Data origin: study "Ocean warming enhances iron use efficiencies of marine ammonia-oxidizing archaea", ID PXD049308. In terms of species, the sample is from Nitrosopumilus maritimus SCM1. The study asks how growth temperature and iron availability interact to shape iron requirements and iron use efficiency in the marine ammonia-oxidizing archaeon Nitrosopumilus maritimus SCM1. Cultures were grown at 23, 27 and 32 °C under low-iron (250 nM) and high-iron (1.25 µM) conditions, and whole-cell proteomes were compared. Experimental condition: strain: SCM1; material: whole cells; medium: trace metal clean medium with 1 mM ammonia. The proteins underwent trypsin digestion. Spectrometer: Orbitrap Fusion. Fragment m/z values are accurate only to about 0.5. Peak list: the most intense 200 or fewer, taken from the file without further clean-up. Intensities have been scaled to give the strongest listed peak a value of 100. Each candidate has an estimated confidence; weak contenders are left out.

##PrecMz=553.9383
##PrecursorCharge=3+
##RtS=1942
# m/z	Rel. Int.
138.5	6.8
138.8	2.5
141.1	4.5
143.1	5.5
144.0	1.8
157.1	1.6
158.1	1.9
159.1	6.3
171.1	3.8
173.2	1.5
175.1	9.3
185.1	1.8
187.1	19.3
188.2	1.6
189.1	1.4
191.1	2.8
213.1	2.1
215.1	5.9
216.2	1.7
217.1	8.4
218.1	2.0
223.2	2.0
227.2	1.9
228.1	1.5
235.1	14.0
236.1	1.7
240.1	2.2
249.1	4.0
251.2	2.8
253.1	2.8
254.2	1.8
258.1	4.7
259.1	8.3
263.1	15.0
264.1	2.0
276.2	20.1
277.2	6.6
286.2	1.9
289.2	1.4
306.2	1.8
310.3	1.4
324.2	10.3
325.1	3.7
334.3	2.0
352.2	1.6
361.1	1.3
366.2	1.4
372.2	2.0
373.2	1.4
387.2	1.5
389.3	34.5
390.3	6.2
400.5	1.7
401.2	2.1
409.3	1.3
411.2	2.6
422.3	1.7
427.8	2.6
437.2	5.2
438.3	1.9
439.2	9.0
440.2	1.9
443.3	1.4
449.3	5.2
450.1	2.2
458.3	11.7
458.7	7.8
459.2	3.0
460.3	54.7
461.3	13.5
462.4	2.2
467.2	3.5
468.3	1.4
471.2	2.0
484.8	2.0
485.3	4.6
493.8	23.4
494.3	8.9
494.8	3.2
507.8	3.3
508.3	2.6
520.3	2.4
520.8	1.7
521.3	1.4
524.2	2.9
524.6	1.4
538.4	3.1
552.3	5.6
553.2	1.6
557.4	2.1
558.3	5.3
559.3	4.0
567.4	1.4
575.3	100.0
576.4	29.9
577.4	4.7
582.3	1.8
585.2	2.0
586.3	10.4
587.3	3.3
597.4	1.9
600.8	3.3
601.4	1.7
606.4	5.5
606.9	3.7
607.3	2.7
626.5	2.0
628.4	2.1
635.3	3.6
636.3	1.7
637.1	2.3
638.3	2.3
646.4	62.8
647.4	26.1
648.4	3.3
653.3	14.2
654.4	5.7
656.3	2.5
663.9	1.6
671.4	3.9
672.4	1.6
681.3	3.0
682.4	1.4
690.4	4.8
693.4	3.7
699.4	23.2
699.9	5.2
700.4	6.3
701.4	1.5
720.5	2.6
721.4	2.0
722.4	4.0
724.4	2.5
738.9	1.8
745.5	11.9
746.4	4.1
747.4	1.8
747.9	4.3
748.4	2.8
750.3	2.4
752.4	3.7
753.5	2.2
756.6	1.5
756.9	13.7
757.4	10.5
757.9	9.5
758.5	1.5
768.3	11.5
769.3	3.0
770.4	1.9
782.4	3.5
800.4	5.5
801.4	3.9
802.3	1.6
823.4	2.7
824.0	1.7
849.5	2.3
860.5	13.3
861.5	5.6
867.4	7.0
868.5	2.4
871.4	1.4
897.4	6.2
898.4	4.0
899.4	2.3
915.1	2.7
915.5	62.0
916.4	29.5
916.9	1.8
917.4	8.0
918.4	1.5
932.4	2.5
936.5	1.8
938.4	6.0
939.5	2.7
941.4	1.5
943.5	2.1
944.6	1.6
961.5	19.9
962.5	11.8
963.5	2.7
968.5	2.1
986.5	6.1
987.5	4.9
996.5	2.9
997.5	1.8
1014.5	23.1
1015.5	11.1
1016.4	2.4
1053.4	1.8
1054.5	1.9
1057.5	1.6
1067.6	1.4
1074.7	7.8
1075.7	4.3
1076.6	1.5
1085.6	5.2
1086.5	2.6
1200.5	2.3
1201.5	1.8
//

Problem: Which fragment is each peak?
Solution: 175.1 y1 | 235.1 a2 | 259.1 y2-NH3 | 263.1 b2 | 276.2 y2 | 334.3 b3 | 389.3 y3 | 390.3 y3 M+1 | 458.3 b8++ | 460.3 y4 | 461.3 y4 M+1 | 575.3 y5 | 576.4 y5 M+1 | 586.3 b5 | 587.3 b5 M+1 | 606.4 y11++ | 646.4 y6 | 647.4 y6 M+1 | 681.3 b6-H2O | 682.4 b6-H2O M+1 | 699.4 b6 or y13++ | 745.5 y7 | 746.4 y7 M+1 | 756.9 y14++ | 800.4 b7 | 860.5 y8 | 861.5 y8 M+1 | 915.5 b8 | 916.4 b8 M+1 | 961.5 y9 | 962.5 y9 M+1 | 1014.5 b9 | 1015.5 b9 M+1 | 1074.7 y10 | 1075.7 y10 M+1 | 1085.6 b10 | 1086.5 b10 M+1 | 1200.5 b11 | 1201.5 b11 M+1

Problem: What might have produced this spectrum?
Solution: FDADHLTDVADAITR
How sure: 0.99
Next best: nothing close

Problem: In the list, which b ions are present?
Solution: b2, b3, b5, b7, b8, b9, b10 and b11.